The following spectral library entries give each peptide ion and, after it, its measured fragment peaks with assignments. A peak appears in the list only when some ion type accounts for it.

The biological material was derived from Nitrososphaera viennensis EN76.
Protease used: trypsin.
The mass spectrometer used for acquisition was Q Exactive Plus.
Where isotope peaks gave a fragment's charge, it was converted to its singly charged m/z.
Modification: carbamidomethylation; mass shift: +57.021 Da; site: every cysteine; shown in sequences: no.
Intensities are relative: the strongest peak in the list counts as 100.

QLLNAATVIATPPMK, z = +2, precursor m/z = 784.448
147.113	3	y1
186.087	4	NA internal
214.155	38	a2
224.139	10	b2-H2O
225.124	4	b2-NH3
228.134	8	LN internal
242.150	29	b2
299.171	4	LNA internal
337.224	4	b3-H2O
338.206	8	b3-NH3
355.233	15	b3
375.207	9	y3
452.249	10	b4-NH3
454.248	6	y4-H2O
472.259	100	y4
523.288	21	b5-NH3
573.306	13	y5
594.324	3	b6-NH3
644.344	10	y6
757.426	12	y7
856.500	10	y8
957.546	16	y9
1028.581	20	y10
1078.627	3	b11-H2O
1099.621	11	y11
1213.660	17	y12
1326.746	11	y13
Confidence in the match: confident

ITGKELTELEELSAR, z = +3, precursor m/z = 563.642
175.119	20	y1
186.123	10	GK internal
187.144	33	a2
215.139	40	b2
243.134	24	EL internal
244.166	13	a3
246.156	13	y2
333.189	82	y3
416.213	16	TGKE internal
446.273	84	y4
529.297	14	b5
557.306	8	y5-H2O
575.315	88	y5
704.357	100	y6
872.472	39	b8
1047.528	14	y9
Confidence in the match: confident

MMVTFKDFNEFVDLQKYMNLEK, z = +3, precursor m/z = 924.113
200.139	6	NL-CO internal
201.122	8	VT internal
228.134	7	NL internal
235.093	61	a2
258.145	8	y2-H2O
263.088	100	b2
362.157	20	b3
389.240	8	y3
445.198	6	b4-H2O
503.280	8	y4
518.761	3	y8-NH3++
634.320	6	y5
690.863	3	y11++
779.383	4	y6-H2O
797.385	27	y6
1016.985	5	y16++
1053.535	13	y8
1114.509	4	b9
1166.622	14	y9
1243.549	27	b10
1254.629	7	y20++
1281.650	37	y10
1380.724	13	y11
1390.601	6	b11
2161.066	12	y17
2409.156	27	y19
Confidence in the match: confident

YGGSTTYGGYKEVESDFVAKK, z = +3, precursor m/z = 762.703
193.097	54	a2
200.139	42	AK internal
221.092	100	b2
275.208	52	y2
278.113	40	b3
346.244	42	y3
592.382	20	y5
794.448	19	y7
860.432	45	y15++
923.482	26	y8
2123.032	80	y20
Confidence in the match: confident